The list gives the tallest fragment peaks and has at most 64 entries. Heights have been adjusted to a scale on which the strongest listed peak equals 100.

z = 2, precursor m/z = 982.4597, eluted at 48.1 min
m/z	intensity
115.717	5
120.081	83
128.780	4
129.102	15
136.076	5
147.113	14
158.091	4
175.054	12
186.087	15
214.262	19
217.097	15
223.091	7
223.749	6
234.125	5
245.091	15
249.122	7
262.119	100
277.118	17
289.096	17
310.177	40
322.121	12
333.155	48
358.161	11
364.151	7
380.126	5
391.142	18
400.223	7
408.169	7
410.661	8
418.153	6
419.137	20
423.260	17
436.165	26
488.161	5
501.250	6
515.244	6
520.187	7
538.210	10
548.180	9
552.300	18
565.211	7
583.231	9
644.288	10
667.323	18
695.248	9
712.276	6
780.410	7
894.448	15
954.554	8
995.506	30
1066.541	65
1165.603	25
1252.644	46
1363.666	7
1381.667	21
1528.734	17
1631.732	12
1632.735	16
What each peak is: 120.081 = imm(F), 129.102 = y1-H2O, 136.076 = imm(Y), 147.113 = y1, 158.091 = NA-CO internal, 175.054 = AC internal, 186.087 = NA internal, 234.125 = a2, 245.091 = b2-NH3, 249.122 = FE-CO internal, 262.119 = b2, 277.118 = FE internal, 289.096 = NAC internal, 310.177 = y2, 322.121 = ACF internal, 333.155 = b3, 358.161 = IDE internal, 364.151 = FES internal, 380.126 = CFE internal, 408.169 = a4, 418.153 = b4-H2O, 419.137 = b4-NH3, 423.260 = y3, 436.165 = b4, 552.300 = y4, 583.231 = b5, 667.323 = y5, 695.248 = b6-NH3, 712.276 = b6, 780.410 = y6, 894.448 = y7, 995.506 = y8, 1066.541 = y9, 1165.603 = y10, 1252.644 = y11, 1363.666 = y12-H2O, 1381.667 = y12, 1528.734 = y13
Peptide call: FNACFESVATNIDEIYK
Reliability: almost certain, 99%
PTMs: none | Elemental formula: C88H130N20O29S | Monoisotopic mass: 1962.9033 Da | Backbone bonds with an ion: 15 of 16 | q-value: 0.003 | Protein match: Structural maintenance of chromosomes protein 1A (SMC1A, Q14683) | Location: 1070-1086 | Species: Homo sapiens | Neutral mass: 1962.905 Da

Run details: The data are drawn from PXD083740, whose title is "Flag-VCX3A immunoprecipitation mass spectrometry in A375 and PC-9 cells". Source species: Homo sapiens. The sample: material: nuclear extract; genotype: doxycycline-inducible 3xFlag-VCX3A; extract: anti-Flag immunoprecipitate. The digestion used trypsin. Recorded with HCD fragmentation (instrument: Q Exactive HF).